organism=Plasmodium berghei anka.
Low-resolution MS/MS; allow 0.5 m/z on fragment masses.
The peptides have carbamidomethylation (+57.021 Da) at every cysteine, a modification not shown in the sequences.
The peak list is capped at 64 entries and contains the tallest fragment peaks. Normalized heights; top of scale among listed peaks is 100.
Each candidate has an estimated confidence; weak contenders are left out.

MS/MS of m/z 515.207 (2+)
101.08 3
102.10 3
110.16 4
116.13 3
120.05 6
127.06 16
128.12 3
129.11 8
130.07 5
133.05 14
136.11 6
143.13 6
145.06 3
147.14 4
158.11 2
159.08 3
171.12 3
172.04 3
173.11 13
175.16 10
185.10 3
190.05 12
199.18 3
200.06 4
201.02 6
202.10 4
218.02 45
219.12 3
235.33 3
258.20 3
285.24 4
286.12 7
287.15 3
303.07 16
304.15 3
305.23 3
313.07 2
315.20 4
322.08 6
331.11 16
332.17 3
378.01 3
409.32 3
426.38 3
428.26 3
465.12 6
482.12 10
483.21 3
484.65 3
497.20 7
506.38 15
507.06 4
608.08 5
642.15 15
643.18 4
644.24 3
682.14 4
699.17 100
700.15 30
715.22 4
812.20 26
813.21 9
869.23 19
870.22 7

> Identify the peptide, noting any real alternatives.
CGIGCCFR (firm)

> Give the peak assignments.
120.05,imm. F
133.05,a1
175.16,y1
190.05,a2
200.06,b2-H2O
218.02,b2
303.07,a3
313.07,b3-H2O
322.08,y2
331.11,b3
465.12,y3-NH3
482.12,y3
483.21,y3 M+1
506.38,precursor-H2O 2+
642.15,y4
643.18,y4 M+1
682.14,y5-NH3
699.17,y5
700.15,y5 M+1
812.20,y6
813.21,y6 M+1
869.23,y7
870.22,y7 M+1

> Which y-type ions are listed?
y1, y2, y3, y4, y5, y6 and y7.